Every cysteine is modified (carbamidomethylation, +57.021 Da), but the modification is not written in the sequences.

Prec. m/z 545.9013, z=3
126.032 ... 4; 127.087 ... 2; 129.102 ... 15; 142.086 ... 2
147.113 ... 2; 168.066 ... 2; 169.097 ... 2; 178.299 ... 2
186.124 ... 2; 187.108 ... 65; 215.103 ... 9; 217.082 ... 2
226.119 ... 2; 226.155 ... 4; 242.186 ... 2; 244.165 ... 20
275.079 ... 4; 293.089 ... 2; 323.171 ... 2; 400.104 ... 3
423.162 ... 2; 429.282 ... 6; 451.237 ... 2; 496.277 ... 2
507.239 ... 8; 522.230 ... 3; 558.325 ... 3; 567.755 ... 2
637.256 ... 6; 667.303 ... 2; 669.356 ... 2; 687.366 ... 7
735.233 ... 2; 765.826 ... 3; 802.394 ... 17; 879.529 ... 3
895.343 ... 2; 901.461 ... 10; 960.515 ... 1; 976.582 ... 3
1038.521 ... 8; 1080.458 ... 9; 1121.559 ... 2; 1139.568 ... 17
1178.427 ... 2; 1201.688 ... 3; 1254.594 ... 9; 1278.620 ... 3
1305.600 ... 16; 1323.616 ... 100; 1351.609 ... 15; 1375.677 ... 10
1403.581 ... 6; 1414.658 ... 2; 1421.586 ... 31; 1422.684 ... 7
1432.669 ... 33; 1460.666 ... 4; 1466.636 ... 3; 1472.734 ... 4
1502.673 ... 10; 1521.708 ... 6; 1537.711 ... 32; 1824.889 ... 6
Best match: DVS[Phospho]DTHVDEEGKPK
Assignment confidence: 95%
Modifications: phosphorylation on S3
Elemental formula: C64H103N18O30P
Matched intensity: 62%
Bonds covered: 11 of 13
Protein: Uncharacterized protein (A0A913XAP5)
Protein positions: 851-864
Specificity: one end was not made by the enzyme
Stretches of unproven order: D1-V2, G11-K12
Identified fragments:
129.102,y(1)-H2O
147.113,y(1)
186.124,internal-GK
187.108,a(2)
215.103,b(2)
217.082,internal-DT
226.155,y(2)-H2O
244.165,y(2)
429.282,y(4)
451.237,y(8)²⁺
558.325,y(5)
637.256,b(6)-H3PO4
669.356,y(6)-H2O
687.366,y(6)
735.233,b(6)
802.394,y(7)
901.461,y(8)
1038.521,y(9)
1121.559,y(10)-H2O
1139.568,y(10)
1254.594,y(11)
1323.616,y(12)-H3PO4
1403.581,y(12)-H2O
1421.586,y(12)
1422.684,y(13)-H3PO4

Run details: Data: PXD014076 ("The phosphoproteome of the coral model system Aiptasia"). The analysed material came from Exaiptasia diaphana. Sample conditions: material: whole anemones; extract: TiO2 phosphopeptide enrichment after high pH fractionation. Cleaved with trypsin. The software merged each recognised isotope cluster into one peak at charge 1.